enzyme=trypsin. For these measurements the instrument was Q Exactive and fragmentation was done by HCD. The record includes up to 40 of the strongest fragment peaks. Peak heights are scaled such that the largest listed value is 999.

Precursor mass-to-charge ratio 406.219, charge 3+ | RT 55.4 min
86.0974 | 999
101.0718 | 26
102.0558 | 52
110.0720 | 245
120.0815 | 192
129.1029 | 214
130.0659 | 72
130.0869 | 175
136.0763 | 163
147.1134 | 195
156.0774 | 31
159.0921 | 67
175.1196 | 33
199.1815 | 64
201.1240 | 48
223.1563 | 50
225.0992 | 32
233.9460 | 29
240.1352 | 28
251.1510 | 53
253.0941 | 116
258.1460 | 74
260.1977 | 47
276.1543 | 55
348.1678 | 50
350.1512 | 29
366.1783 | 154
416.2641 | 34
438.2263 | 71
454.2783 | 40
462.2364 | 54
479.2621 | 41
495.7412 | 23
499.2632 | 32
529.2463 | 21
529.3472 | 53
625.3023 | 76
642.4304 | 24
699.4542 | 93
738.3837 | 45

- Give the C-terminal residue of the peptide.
  Lysine, K.

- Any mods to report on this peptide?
  The answer is no.

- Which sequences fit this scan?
  ILDHIYWEK (prob. 0.99)

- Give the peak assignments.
  86.0974 (Imm-L/I), 110.0720 (Imm-H), 129.1029 (y1-H2O), 147.1134 (y1), 130.0869 (y1-NH3), 136.0763 (Imm-Y), 366.1783 (int(LDH)), 253.0941 (int(DH)), 625.3023 (y4), 258.1460 (y2-H2O), 130.0659 (y2-NH3++), 438.2263 (y6++), 159.0921 (Imm-W), 199.1815 (a2), 276.1543 (y2), 462.2364 (y3), 251.1510 (int(HI)), 102.0558 (Imm-E), 223.1563 (int(HI-CO)), 738.3837 (y5), 479.2621 (b4), 225.0992 (int(DH-CO)), 350.1512 (int(YW)), 240.1352 (b4++), 495.7412 (y7++), 529.2463 (int(DHIY))

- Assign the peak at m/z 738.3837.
  m/z 738.3837 is assigned as y5, that is, the last 5 residues (IYWEK), charge 1+.